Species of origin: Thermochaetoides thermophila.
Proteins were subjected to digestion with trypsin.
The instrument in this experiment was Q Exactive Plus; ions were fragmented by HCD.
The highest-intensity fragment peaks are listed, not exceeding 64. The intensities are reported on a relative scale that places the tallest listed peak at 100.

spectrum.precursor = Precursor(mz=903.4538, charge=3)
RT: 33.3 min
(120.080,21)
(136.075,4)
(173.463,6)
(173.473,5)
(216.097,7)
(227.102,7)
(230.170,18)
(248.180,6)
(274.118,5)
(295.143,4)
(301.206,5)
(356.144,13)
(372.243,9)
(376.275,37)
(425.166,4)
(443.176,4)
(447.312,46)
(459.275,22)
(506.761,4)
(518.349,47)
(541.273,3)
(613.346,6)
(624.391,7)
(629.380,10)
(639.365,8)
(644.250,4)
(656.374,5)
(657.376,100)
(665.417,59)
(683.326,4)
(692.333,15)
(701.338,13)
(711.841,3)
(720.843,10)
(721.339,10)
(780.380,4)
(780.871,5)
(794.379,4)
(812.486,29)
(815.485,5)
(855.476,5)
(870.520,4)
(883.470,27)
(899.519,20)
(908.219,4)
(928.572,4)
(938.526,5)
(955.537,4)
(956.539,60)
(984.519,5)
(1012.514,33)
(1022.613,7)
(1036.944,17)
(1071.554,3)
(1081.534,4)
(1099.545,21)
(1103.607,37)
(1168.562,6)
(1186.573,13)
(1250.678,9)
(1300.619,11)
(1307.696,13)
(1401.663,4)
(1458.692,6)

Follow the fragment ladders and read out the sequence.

The precursor, m/z 903.4538 with charge state 3+, has neutral mass 2707.340 Da.

With water plus a proton (19.018) as the starting point, the y ladder from the C-terminus reads:
y1 376.275: +357.257 = K(+229.16)
y2 447.312: +71.037 = A
y3 518.349: +71.037 = A
y4 665.417: +147.068 = F
y5 812.486: +147.069 = F
y6 899.519: +87.033 = S
y7 956.539: +57.020 = G
y8 1103.607: +147.068 = F
y9 1250.678: +147.071 = F
y10 1307.696: +57.018 = G
Delta (MH+ - last y): 1400.65 = residues left unassigned

We read the b series from the N-terminus, starting from a proton (1.007):
b1 301.206: +300.199 = A with the terminal +229.16
b2 372.243: +71.037 = A
b3 459.275: +87.032 = S
b5 657.376: +198.101 = a gap that may be P + T (this step gives no order)
b7 883.470: +226.094 = a gap that may be E + P (this step gives no order)
b8 1012.514: +129.044 = E
b9 1099.545: +87.031 = S
b10 1186.573: +87.028 = S
b11 1300.619: +114.046 = N
b12 1401.663: +101.044 = T
b13 1458.692: +57.029 = G

Combined: [TMT6plex]-AAS[198.101][226.094]ESSNTGFFGSFFAAK[TMT6plex]. These steps give only the mass of each gap.

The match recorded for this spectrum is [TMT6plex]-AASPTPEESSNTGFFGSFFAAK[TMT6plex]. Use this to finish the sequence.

Gap 198.101 -> PT (198.100)
Gap 226.094 -> PE (226.095)
Calculated mass 2707.354 Da; observed 2707.340 Da.

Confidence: 0.99
Fragment assignments:
120.08 imm F
216.10 NT internal
227.10 PE internal
230.17 intact tag
295.14 FF internal
301.21 b1
356.14 PEE internal
372.24 b2
376.28 y1
443.18 PEES internal
447.31 y2
459.28 b3
518.35 y3
629.38 a5
639.37 b5-H2O
644.25 PEESSN internal
657.38 b5
665.42 y4
812.49 y5
855.48 a7
883.47 b7
899.52 y6
938.53 y7-H2O
956.54 y7
984.52 a8
1012.51 b8
1071.55 a9
1081.53 b9-H2O
1099.55 b9
1103.61 y8
1168.56 b10-H2O
1186.57 b10
1250.68 y9
1300.62 b11
1307.70 y10
1401.66 b12
1458.69 b13